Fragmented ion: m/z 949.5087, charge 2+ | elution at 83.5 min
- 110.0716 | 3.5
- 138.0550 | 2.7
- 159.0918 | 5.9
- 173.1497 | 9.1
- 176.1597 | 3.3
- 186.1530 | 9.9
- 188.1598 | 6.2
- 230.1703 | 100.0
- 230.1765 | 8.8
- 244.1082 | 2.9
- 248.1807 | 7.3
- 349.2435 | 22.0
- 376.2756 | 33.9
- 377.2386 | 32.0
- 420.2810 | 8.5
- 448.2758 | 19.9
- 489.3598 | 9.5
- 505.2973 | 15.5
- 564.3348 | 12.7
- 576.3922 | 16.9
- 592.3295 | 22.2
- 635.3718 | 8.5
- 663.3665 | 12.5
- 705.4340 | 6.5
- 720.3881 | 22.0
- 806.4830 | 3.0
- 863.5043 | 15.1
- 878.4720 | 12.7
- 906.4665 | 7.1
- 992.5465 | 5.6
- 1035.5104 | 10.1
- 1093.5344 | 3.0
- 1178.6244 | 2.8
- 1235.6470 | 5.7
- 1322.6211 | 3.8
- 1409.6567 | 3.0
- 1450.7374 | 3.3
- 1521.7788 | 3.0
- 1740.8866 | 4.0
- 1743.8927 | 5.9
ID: [+229.1629]-FAGSAGWEGTESLK[+229.1629] (confidence 0.99)
Modifications: a TMT 6/10/11-plex tag on the N-terminus and a TMT 6/10/11-plex tag on K14
Calculated monoisotopic mass: 1896.9987 Da
Mass error: +2.2 ppm
Explained intensity: 87%
Bonds covered: 13 of 13
Protein's organism: Homo sapiens
Precursor neutral mass: 1897.003 Da
Order not fixed by the main ion series: none
Marked peaks: y1 = 376.2756; y2 = 489.3598; y3 = 576.3922; y4 = 705.4340; y5 = 806.4830; y6 = 863.5043; y7 = 992.5465; y8 = 1178.6244; y9 = 1235.6470; y12 = 1450.7374; y13 = 1521.7788; b1 = 377.2386; b2 = 448.2758; b3 = 505.2973; b4 = 592.3295; b5 = 663.3665; b6 = 720.3881; b7 = 906.4665; b8 = 1035.5104; b11 = 1322.6211; b12 = 1409.6567; a1 = 349.2435; a2 = 420.2810; a4 = 564.3348; a5 = 635.3718; a7 = 878.4720; int. GW = 244.1082; imm W = 159.0918; cleaved tag = 230.1703

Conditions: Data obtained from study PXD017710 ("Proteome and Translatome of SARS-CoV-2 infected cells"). The sample derives from Homo sapiens. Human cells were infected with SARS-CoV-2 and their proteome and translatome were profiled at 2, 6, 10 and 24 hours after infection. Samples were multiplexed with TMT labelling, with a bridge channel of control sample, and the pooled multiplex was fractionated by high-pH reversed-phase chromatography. Conditions of this sample: run type: fraction series; material: cells; fraction: 5. Protein cleavage by trypsin. Note that the data were acquired on Q Exactive HF with HCD fragmentation.